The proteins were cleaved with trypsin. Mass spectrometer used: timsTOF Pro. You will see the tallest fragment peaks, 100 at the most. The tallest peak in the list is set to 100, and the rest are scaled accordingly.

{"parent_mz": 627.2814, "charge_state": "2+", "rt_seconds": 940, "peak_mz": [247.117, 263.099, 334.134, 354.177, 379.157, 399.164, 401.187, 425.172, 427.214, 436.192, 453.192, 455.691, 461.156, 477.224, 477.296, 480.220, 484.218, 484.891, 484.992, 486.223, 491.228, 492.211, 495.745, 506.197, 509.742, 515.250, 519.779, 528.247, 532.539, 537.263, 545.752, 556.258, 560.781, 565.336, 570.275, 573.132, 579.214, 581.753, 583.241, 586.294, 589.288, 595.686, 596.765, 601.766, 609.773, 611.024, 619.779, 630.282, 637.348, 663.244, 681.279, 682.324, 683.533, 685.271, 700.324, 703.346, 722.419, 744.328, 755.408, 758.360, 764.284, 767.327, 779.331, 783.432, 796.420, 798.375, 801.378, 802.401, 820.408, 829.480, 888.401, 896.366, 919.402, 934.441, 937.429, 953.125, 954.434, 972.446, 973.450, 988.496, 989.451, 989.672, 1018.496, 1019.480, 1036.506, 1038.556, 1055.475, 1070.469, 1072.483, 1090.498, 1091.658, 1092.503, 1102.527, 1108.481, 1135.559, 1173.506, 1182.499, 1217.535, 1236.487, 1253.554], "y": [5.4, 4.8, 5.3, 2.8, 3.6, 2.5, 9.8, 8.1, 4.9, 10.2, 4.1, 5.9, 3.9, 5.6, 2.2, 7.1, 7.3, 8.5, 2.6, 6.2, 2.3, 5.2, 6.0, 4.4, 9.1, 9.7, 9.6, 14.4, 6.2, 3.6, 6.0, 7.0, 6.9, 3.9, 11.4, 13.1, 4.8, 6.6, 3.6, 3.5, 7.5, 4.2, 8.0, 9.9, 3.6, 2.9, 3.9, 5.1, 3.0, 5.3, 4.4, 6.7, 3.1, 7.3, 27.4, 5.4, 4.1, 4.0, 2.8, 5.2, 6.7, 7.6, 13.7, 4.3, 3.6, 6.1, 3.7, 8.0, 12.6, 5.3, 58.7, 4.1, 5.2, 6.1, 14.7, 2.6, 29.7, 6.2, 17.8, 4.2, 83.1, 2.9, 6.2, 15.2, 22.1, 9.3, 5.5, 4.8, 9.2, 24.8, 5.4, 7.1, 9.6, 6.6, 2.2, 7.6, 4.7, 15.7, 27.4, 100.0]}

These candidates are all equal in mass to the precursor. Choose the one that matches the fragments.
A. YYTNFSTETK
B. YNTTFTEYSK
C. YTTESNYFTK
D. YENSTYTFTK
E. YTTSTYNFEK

The peptide is YTTSTYNFEK (E).

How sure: 0.99
Fragment ions: y4 (537.26) | y5 (700.32) | y6 (801.38) | y6^2 (401.19) | y7 (888.40) | y8 (989.45) | y9 (1090.50) | y9^2 (545.75) | b4 (453.19) | y7-NH3^2 (436.19) | y8-H2O^2 (486.22) | y9-H2O (1072.48) | p (1253.55) | int(TYN) (379.16)